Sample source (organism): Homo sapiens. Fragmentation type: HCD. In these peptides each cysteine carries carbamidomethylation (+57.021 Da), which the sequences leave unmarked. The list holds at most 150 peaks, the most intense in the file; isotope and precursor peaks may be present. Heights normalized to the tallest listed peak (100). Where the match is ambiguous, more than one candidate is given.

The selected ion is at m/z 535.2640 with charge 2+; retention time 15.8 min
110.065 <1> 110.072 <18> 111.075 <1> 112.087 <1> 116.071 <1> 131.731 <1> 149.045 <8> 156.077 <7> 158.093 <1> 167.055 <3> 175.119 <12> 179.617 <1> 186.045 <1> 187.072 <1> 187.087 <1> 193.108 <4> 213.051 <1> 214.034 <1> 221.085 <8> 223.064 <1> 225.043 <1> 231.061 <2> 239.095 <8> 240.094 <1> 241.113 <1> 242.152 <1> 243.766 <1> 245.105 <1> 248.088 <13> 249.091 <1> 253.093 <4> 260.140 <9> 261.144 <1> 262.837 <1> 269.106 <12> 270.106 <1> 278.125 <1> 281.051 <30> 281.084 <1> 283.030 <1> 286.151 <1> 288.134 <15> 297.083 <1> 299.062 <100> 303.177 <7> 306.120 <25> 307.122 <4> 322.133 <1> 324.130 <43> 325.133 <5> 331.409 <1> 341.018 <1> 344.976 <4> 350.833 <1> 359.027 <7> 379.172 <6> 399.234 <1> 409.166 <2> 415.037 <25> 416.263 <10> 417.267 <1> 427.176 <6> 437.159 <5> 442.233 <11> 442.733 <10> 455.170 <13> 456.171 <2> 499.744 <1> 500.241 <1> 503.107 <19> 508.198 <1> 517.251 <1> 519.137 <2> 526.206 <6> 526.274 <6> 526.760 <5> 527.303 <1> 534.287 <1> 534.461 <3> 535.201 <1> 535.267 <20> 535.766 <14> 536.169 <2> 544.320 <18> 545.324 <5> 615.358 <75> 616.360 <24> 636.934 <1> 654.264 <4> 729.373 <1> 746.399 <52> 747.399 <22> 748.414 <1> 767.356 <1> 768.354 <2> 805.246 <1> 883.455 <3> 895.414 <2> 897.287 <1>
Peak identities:
175.119  y1
303.177  y2
416.263  y3
544.320  y4
615.358  y5
746.399  y6
883.455  y7
442.233  y7 2+
499.744  y8 2+
187.072  b2
324.130  b3
455.170  b4
526.206  b5
654.264  b6
767.356  b7
895.414  b8
158.093  y1-NH3
286.151  y2-NH3
399.234  y3-NH3
729.373  y6-NH3
306.120  b3-H2O
437.159  b4-H2O
508.198  b5-H2O
427.176  a4
535.267  prec 2+
241.113  int HM-CO
242.152  int QL
253.093  int DH
269.106  int HM
110.072  H immonium
112.087  R-NH3 immonium
111.075  H immonium 13C
307.122  b3-H2O 13C
325.133  b3 13C
417.267  y3 13C
442.733  y7 2+ 13C
456.171  b4 13C
500.241  y8 2+ 13C
535.766  prec 2+ 13C
545.324  y4 13C
616.360  y5 13C
747.399  y6 13C
Peptide call: ADHMAQLQR (prob. 0.99)
Chemical formula: C43H72N16O14S | Precursor mass error: -0.0 ppm | From protein: Exocyst complex component 8 (EXOC8, Q8IYI6) | Species: Homo sapiens | Measured neutral mass: 1068.513 Da | Stretches of unproven order: none